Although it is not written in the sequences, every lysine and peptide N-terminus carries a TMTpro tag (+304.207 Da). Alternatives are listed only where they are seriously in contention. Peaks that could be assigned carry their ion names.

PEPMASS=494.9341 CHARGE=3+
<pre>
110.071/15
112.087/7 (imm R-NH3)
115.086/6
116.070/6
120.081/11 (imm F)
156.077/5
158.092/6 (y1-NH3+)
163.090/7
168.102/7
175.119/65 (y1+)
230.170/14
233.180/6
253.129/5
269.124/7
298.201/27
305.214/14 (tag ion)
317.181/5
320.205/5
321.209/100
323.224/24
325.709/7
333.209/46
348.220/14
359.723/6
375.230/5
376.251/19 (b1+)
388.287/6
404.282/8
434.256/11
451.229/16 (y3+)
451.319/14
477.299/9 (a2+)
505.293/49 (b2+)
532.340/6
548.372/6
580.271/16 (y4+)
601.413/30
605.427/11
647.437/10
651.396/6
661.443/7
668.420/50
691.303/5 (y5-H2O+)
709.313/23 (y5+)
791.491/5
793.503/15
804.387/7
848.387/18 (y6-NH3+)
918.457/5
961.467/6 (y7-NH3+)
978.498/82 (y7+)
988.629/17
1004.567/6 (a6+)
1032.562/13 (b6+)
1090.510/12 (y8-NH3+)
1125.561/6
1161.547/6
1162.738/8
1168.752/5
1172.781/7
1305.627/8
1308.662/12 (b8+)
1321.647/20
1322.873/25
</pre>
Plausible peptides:
1) AEIREEFER - 0.99
Modifications: only the fixed ones; Molecular formula: C58[13C]7H104N16[15N]2O21; Calculated monoisotopic mass: 1481.7799 Da; Precursor error: +0.4 ppm; Intensity explained: 39%; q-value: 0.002; Protein match: DnaJ homolog subfamily C member 11 (Dnajc11, Q5U458); Species: Mus musculus; Precursor neutral mass: 1481.780 Da; Cleavage: one end was not made by the enzyme

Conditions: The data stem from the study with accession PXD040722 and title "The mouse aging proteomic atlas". Species: Mus musculus. Conditions of this sample: strain: C57BL/6J; genotype: wild type; mixed in run: ages 6, 15, 24 and 30 months. Protease used: trypsin. MS/MS acquired on Orbitrap Fusion Lumos.